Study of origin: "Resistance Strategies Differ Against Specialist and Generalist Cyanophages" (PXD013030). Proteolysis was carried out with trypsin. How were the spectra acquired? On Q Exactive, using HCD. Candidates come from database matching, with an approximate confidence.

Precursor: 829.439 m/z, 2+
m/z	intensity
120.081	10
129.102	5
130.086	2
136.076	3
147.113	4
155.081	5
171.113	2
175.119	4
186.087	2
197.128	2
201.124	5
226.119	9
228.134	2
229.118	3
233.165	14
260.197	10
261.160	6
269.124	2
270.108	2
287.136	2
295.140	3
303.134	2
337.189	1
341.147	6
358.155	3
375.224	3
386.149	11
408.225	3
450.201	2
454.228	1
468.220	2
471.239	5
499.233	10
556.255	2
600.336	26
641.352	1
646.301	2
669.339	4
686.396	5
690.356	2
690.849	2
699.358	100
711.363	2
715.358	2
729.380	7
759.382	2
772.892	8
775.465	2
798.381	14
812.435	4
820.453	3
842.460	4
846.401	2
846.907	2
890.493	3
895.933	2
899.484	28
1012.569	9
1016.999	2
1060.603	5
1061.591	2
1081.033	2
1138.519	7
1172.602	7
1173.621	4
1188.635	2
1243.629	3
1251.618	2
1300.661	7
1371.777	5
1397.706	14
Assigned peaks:
147.113: y1 +K
260.197: y2 +L
375.224: y3 +D
600.336: y5 +PQ
729.380: y6 +E
842.460: y7 +L
899.484: y8 +G
1012.569: y9 +I
1172.602: y10 +C(+57.02)
1243.629: y11 +A
1300.661: y12 +G
1397.706: y13 +P
699.358: y13(2+)
772.892: y14(2+) +F
261.160: b2 +IF
646.301: b6
759.382: b7 +I
129.102: y1-H2O
130.086: y1-NH3
711.363: y6-H2O
690.356: y13-H2O(2+)
690.849: y13-NH3(2+)
233.165: a2
155.081: int PG
171.113: int IG
201.124: int DL-CO
226.119: int PQ
229.118: int DL
341.147: int PQD
386.149: int PGAC(+57.02)
454.228: int PQDL
499.233: int PGAC(+57.02)I
556.255: int PGAC(+57.02)IG
120.081: immonium F
Best match: IFPGAC(+57.02)IGLEPQDLK
Match confidence: 0.99
Formula: C75H120N18O22S
Cleavages seen: 13 of 14
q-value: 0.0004
Stretches of unproven order: P11-Q12